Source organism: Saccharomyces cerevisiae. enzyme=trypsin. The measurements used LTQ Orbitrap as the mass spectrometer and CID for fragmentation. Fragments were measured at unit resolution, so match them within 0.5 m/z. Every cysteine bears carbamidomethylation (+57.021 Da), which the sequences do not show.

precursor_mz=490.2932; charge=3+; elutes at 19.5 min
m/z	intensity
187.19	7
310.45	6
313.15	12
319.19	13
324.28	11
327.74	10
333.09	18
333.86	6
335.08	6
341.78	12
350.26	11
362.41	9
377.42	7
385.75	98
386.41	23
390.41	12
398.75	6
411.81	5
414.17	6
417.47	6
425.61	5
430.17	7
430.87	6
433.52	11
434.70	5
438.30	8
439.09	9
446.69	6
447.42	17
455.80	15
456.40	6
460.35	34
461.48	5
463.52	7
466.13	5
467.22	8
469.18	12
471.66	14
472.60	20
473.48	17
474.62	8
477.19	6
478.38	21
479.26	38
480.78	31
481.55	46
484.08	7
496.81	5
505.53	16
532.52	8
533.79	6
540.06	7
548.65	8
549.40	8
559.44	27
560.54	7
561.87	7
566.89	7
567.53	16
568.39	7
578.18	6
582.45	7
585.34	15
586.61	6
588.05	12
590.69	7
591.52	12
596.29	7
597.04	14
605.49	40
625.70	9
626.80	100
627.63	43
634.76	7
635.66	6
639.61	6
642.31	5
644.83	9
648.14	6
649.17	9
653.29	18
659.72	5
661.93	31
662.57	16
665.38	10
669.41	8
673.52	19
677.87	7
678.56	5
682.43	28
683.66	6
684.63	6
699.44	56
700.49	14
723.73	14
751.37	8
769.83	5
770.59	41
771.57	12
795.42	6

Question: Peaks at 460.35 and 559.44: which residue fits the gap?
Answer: A gap of 99.09 fits valine (V), residue mass 99.07.

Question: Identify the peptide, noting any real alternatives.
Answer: SKRVNNPNVSLIK [0.99]

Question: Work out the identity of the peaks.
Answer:
460.35,y4
559.44,y5
673.52,y6
770.59,y7
385.75,y7(2+)
585.34,b5
699.44,b6
350.26,b6(2+)
398.75,b7(2+)
455.80,b8(2+)
505.53,b9(2+)
605.49,b11(2+)
661.93,b12(2+)
461.48,y4+i
560.54,y5+i
700.49,b6+i
771.57,y7+i

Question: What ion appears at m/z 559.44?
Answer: Ion y5 is the peak at m/z 559.44: the last 5 residues (VSLIK), charge 1+.